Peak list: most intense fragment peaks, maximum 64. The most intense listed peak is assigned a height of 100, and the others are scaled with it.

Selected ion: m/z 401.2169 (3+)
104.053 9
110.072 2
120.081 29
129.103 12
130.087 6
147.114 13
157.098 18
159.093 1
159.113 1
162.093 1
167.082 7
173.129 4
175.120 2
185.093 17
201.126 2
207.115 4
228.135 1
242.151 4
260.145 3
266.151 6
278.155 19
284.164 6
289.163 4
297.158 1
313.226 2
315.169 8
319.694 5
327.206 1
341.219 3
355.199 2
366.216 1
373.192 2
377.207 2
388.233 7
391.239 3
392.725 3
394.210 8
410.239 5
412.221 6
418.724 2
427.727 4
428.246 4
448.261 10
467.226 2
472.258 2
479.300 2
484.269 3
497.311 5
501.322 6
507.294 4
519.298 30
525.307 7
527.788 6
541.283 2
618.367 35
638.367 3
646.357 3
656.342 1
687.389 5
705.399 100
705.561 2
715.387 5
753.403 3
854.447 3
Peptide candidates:
1. FSLTDHLVGGR | confident
Modified residues: none; Formula: C53H84N16O16; Monoisotopic mass: 1200.6251 Da; Share of listed intensity explained: 18%; Backbone bonds with an ion: 9 of 10; Source protein: 3-isopropylmalate dehydratase (DEACI_0558, A0A8S0XX40); Organism: Acididesulfobacillus acetoxydans; Measured neutral mass: 1200.629 Da
Peak labels:
- 120.081: imm(F)
- 388.233: y4
- 501.322: y5
- 527.788: y10²⁺
- 319.694: y6²⁺
- 427.727: y8²⁺
- 207.115: a2
- 289.163: y3
- 638.367: y6
- 854.447: y8
- 753.403: y7
- 484.269: y9²⁺
- 175.120: y1
- 418.724: y8-H2O²⁺
- 110.072: imm(H)
- 377.207: y7²⁺

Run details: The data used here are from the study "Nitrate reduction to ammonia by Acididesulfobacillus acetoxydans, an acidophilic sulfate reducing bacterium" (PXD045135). Sample species: Acididesulfobacillus acetoxydans. Conditions of this sample: strain: DSM 29876; material: cells; medium: anoxic basal medium with glycerol and yeast extract; time: mid-exponential phase; treatment: sulfate as electron acceptor (20 mM sulfate). Digestion: trypsin. Run on Orbitrap Exploris 480, fragmented with HCD.